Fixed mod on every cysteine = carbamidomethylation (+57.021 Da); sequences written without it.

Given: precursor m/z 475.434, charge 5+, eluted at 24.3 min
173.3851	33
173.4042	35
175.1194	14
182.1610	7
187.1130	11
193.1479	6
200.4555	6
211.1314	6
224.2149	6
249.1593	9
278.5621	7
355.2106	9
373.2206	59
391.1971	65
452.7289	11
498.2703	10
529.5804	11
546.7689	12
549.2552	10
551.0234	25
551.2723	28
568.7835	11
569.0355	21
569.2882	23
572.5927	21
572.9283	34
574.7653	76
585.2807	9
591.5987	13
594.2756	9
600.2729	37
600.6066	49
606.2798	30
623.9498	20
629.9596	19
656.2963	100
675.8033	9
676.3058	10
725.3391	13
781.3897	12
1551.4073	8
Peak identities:
175.1194: y1
373.2206: y3
187.1130: y3 2+
675.8033: b11 2+
725.3391: b12 2+
529.5804: b13 3+
572.5927: b14 3+
606.2798: b15 3+
629.9596: b16 3+
355.2106: y3-H2O
572.9283: b14 3+ 13C
676.3058: b11 2+ 13C
Match: TAYRVERDDDEVHETAIPTR
Certainty: 90%
Modifications: none
Explained intensity: 26%

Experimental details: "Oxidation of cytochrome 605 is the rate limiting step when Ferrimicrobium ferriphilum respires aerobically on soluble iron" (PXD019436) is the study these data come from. The sample was sourced from Ferrimicrobium acidiphilum DSM 19497. The sample: run type: fraction series; strain: DSM 19497; material: cells; fraction: basic reverse phase fraction 03. Proteolytic enzyme: trypsin. Instrument used: Orbitrap Fusion. Fragmentation used: HCD.